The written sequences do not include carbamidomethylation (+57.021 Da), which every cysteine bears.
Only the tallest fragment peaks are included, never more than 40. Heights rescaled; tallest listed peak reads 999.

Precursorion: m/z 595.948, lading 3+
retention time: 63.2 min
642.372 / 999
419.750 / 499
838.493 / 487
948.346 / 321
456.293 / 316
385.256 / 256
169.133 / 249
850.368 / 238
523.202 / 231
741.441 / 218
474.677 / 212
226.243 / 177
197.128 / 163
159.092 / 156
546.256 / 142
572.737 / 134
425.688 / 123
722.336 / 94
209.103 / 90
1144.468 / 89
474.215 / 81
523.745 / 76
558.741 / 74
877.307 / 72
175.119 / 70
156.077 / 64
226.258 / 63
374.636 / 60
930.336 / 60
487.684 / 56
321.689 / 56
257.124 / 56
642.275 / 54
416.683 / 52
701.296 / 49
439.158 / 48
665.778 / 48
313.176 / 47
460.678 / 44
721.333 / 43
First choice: AHKS[Phospho]EDEAPVWAPLR
Estimated probability: 0.99
Also possible: none in contention
Formula: C76H117N22O26P
Monoisotopic mass: 1784.8247 Da
Explained intensity: 86%
Bond coverage: 9 of 14
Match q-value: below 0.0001
Observed mass: 1784.822 Da
Peak labels: 175.119 (y1), 385.256 (y3), 456.293 (y4), 642.372 (y5), 321.689 (y5²⁺), 741.441 (y6), 838.493 (y7), 419.750 (y7²⁺), 209.103 (b2), 374.636 (b6²⁺), 877.307 (b7), 439.158 (b7²⁺), 948.346 (b8), 474.677 (b8²⁺), 523.202 (b9²⁺), 1144.468 (b10), 572.737 (b10²⁺), 665.778 (b11²⁺), 701.296 (b12²⁺), 313.176 (y5-NH3²⁺), 850.368 (b8-H3PO4), 930.336 (b8-H2O), 425.688 (b8-H3PO4²⁺), 474.215 (b9-H3PO4²⁺), 523.745 (b10-H3PO4²⁺), 169.133 (int. PV-CO), 197.128 (int. PV), 159.092 (W immonium)

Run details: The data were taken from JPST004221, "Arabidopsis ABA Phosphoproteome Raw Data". The sample was taken from Arabidopsis thaliana. Phosphopeptides enriched by HAMMOC (hydroxy acid-modified metal oxide chromatography); label-free quantification by data-dependent acquisition on a Q Exactive. Recorded for this sample: strain: Col-0; genotype: wild type; material: root; treatment: abscisic acid (ABA); dose: 50 µM; time: 0 min; extract: phosphopeptide enrichment (HAMMOC). The peptides come from proteins digested with trypsin. Acquired on Q Exactive with HCD.